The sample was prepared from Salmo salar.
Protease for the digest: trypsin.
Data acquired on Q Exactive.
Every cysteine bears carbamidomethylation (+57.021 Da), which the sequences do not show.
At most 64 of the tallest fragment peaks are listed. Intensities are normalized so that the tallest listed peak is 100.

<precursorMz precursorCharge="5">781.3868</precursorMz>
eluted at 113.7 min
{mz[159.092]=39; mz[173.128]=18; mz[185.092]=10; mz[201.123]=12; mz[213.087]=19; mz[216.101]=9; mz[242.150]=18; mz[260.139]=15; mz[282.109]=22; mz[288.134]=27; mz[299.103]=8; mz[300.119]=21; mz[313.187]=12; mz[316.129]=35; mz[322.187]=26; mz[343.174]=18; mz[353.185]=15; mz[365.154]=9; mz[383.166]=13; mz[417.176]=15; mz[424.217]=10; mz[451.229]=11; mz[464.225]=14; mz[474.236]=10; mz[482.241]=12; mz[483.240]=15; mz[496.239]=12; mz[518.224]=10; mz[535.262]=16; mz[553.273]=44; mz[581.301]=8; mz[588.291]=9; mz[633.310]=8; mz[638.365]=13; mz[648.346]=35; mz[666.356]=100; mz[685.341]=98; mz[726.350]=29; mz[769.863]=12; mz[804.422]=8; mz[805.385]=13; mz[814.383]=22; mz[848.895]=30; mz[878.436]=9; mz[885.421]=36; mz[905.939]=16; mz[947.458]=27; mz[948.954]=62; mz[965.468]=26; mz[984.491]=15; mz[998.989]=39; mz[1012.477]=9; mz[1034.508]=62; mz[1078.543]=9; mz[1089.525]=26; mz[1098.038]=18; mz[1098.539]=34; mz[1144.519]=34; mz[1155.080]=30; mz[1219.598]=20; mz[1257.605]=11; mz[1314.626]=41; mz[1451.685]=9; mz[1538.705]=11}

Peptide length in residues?
36 residues long.

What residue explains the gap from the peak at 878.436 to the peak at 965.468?
The spacing of 87.032 matches serine (S), whose residue mass is 87.032.

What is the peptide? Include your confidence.
GSHTVALPDSITTWEIQAVSLSASHGICVAEPHEFR
P(correct): 99%

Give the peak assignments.
666.356 b7, 685.341 y5, 948.954 y17^2, 553.273 b6, 1314.626 y11, 159.092 immonium W, 885.421 y7, 316.129 int WE, 648.346 b7-H2O, 1144.519 y9, 1098.539 y20^2 M+1, 848.895 y15^2, 726.350 y12^2, 947.458 b10-H2O, 288.134 int TW, 965.468 b10, 1089.525 y20-NH3^2, 322.187 y2, 282.109 int PDS-H2O, 814.383 y6, 300.119 int PDS, 213.087 int PD, 242.150 int IQ, 343.174 y5^2, 173.128 int TV-CO, 1098.038 y20^2, 535.262 b6-H2O, 984.491 y8, 417.176 int TWE, 260.139 int TW-CO, 483.240 b10^2, 464.225 b5-H2O, 383.166 b4, 638.365 a7, 805.385 y14^2, 201.123 int TV, 769.863 y13^2, 313.187 int IQA, 451.229 y3, 1538.705 y13, 1257.605 y10, 185.092 int PD-CO, 518.224 int TTWE, 474.236 b10-H2O^2, 365.154 b4-H2O, 878.436 b9, 1078.543 b11, 588.291 y4, 1451.685 y12, 581.301 b12-H2O^2

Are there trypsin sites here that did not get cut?
Zero missed sites.

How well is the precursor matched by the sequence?
Theory gives m/z 781.3884; the error is then -2.1 ppm.